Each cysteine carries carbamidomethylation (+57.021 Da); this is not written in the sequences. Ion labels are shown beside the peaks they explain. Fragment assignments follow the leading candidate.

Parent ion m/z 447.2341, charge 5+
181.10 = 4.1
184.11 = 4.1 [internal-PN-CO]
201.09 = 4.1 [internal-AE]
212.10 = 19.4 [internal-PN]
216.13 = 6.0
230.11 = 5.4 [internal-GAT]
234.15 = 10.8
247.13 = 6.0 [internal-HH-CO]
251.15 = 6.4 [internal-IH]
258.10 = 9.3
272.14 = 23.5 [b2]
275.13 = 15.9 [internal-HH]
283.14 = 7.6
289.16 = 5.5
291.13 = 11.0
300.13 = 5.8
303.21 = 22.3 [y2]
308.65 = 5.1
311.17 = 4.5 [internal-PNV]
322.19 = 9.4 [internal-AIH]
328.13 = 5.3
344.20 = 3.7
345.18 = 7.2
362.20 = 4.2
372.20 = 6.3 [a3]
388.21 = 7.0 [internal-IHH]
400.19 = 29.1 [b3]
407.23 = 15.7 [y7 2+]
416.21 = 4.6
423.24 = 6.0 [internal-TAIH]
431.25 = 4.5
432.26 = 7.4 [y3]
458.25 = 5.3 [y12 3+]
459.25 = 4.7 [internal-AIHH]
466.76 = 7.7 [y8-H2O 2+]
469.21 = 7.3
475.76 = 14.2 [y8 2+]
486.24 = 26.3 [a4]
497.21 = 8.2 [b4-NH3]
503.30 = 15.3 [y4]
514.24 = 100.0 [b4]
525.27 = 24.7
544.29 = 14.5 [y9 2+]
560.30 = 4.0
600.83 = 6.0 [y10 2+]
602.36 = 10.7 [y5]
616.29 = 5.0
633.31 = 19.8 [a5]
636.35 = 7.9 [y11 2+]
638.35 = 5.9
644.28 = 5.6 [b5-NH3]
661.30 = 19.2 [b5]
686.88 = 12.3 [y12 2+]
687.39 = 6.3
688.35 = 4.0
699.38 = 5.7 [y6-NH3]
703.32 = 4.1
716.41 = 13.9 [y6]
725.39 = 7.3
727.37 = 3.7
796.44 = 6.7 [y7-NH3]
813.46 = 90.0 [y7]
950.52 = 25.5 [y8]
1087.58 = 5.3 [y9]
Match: RDQNFAGATAIHHPNVAEKR
Assignment confidence: confident
Precursor mass error: +1.5 ppm | Matched intensity: 79% | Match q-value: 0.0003 | Organism: Lysobacter enzymogenes
Another precursor seems to contribute: SKAEAESLYQSK, 3+, precursor 447.56. Ions: b2 216.13 | y2 234.15 | y3 362.20 | b4 416.21 | y4 525.27 | y5 638.35 | y6 725.39

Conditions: Source species: Homo sapiens. The sample: material: cells (anti-HA immunoprecipitate); genotype: empty vector; treatment: KRAS G12V expression; medium: DMEM high glucose with 10% FBS; extract: anti-HA pull-down, on-bead tryptic digest. The proteins were cleaved with trypsin. The instrument in this experiment was Q Exactive; ions were fragmented by HCD.